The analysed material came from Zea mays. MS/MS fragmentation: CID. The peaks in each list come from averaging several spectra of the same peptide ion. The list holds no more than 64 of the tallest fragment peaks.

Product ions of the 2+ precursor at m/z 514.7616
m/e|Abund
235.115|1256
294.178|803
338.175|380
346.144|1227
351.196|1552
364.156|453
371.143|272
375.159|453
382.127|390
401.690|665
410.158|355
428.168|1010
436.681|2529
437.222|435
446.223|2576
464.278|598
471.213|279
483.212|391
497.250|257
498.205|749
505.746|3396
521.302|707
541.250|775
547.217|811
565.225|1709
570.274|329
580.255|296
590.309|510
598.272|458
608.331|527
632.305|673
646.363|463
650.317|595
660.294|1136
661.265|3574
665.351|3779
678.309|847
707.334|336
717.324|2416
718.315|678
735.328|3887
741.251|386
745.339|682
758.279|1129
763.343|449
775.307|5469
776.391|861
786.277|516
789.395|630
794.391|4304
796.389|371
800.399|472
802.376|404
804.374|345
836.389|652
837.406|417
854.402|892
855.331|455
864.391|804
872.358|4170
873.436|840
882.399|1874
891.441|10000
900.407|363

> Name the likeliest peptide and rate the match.
HPEGSGIGFK
Match confidence: 0.99

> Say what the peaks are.
y2 at 294.178 | y3 at 351.196 | y4 at 464.278 | y5 at 521.302 | y6 at 608.331 | y7 at 665.351 | y8 at 794.391 | y9 at 891.441 | y9^2 at 446.223 | b2 at 235.115 | b3 at 364.156 | b6 at 565.225 | b7 at 678.309 | b8 at 735.328 | b9 at 882.399 | y8-H2O at 776.391 | y9-H2O at 873.436 | y9-H2O^2 at 437.222 | b3-H2O at 346.144 | b6-H2O at 547.217 | b7-H2O at 660.294 | b8-H2O at 717.324 | b9-H2O at 864.391 | a7 at 650.317 | a8 at 707.334 | a9 at 854.402 | prec-H2O^2 at 505.746 | internal PEGSG at 428.168 | internal PEGSGI at 541.250

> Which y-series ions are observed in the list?
y2, y3, y4, y5, y6, y7, y8 and y9.

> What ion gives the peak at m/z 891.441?
m/z 891.441 is y9: the last 9 residues (PEGSGIGFK), charge 1+.

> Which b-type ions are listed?
b2, b3, b6, b7, b8 and b9.